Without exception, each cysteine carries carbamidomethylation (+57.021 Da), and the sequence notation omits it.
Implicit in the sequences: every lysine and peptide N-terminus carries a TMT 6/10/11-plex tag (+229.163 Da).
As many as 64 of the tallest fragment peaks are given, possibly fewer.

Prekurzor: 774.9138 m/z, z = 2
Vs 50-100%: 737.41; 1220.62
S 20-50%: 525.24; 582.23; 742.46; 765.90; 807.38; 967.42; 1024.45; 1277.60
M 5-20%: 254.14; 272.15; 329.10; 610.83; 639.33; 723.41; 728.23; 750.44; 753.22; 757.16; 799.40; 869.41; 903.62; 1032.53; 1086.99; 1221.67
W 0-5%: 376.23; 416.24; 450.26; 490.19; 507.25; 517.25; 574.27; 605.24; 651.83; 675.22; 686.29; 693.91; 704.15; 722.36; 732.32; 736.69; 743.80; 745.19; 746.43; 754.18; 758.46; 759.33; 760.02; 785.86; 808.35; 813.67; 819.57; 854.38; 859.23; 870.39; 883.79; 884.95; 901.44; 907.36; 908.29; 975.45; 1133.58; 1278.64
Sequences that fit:
* GETGPAGPAGPVGPVG (99%)
Mods: only the fixed ones; Elemental formula: C65[13C]4H110N17[15N]O22; Monoisotopic mass: 1547.8147 Da; Mass error: -1.0 ppm; Matched intensity: 64%; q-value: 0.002; Species: Homo sapiens; Neutral mass: 1547.813 Da; Order not fixed by the main ion series: G1-E2, P5-A6, P8-A9, P11-V12, P14-G16
Annotated peaks:
272.15,y3
329.10,y4
525.24,y6
582.23,y7
750.44,y9
807.38,y10
975.45,y12
1032.53,y13
1133.58,y14
416.24,b2
517.25,b3
574.27,b4
742.46,b6
799.40,b7
967.42,b9
1024.45,b10
1220.62,b12
1277.60,b13
254.14,y3-H2O
507.25,y6-H2O
732.32,y9-H2O
765.90,prec-H2O 2+
808.35,y10 M+1
1221.67,b12 M+1
1278.64,b13 M+1

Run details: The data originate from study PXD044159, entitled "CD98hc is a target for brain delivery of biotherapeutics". Derived from Homo sapiens. The digestion used trypsin. Fragmentation was carried out by CID, with Orbitrap Fusion as the instrument. Fragment m/z values are accurate only to about 0.5.